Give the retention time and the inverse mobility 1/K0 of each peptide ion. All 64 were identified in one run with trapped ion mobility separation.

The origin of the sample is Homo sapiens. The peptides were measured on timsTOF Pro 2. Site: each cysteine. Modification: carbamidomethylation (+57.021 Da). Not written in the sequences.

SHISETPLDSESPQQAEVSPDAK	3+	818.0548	51.3	0.958
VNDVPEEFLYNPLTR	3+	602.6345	86.3	0.879
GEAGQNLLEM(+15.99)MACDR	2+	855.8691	68.9	1.087
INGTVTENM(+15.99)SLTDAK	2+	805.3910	42.8	1.085
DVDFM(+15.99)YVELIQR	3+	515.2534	84.1	0.808
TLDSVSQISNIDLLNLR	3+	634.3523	91.8	0.917
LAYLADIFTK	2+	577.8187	82.8	0.919
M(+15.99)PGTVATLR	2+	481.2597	70.0	0.858
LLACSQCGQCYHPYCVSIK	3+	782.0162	57.4	1.049
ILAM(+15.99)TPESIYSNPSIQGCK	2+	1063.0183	64.6	1.192
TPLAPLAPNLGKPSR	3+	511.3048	58.0	0.889
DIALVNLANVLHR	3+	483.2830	86.7	0.827
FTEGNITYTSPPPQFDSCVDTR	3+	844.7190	70.5	0.984
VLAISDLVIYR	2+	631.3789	85.8	0.968
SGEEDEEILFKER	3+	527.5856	54.6	0.862
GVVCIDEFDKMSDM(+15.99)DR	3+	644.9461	65.6	0.903
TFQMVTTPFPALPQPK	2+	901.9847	86.7	1.155
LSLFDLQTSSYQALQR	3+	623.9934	87.1	0.889
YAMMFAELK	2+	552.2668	71.9	0.891
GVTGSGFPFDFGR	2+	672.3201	80.2	0.964
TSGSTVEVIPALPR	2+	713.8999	68.3	1.023
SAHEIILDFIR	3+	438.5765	76.4	0.787
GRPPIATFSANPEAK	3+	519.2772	47.4	0.873
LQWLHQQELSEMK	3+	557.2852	61.1	0.855
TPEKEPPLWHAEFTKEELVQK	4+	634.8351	59.4	0.927
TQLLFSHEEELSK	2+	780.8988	56.1	1.118
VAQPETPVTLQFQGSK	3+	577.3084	63.0	0.867
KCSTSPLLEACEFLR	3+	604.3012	74.9	0.844
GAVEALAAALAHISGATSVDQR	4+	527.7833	95.7	0.880
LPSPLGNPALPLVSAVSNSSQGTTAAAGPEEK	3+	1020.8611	90.5	1.193
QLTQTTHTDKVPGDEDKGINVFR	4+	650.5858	50.1	0.974
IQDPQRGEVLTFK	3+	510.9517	51.8	0.825
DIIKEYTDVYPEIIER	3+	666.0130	82.2	0.920
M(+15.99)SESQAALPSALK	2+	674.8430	49.9	0.986
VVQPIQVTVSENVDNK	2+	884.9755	61.0	1.134
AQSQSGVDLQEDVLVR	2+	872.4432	64.3	1.114
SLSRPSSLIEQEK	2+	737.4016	43.3	1.045
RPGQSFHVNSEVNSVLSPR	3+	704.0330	54.6	0.962
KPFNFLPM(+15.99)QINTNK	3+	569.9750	62.5	0.918
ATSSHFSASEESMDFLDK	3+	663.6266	61.9	0.881
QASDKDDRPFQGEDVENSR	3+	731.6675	33.0	0.929
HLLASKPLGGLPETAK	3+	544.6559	50.6	0.938
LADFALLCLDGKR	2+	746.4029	75.6	1.095
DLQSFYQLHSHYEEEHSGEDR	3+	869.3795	55.0	1.092
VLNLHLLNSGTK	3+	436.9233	59.0	0.767
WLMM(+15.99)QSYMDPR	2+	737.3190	67.3	1.028
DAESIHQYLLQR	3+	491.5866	57.2	0.779
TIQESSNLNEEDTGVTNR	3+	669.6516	44.9	0.937
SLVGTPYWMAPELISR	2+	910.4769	92.3	1.128
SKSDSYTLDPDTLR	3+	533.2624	52.5	0.883
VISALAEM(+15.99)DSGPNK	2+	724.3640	44.6	1.004
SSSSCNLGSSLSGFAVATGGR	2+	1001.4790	70.0	1.163
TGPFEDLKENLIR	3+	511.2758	70.2	0.830
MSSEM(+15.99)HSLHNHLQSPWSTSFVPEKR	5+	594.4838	56.0	0.934
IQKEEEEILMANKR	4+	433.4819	41.0	0.795
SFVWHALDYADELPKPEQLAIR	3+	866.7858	88.6	1.018
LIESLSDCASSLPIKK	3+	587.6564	63.3	0.905
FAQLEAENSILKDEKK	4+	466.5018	53.4	0.787
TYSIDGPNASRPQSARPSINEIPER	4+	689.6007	53.9	1.018
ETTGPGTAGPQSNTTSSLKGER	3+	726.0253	33.0	0.949
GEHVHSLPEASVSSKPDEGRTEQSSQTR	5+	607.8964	30.2	0.933
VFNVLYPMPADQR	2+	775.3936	76.0	1.052
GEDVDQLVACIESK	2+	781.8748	77.2	1.055
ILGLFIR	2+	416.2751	76.9	0.814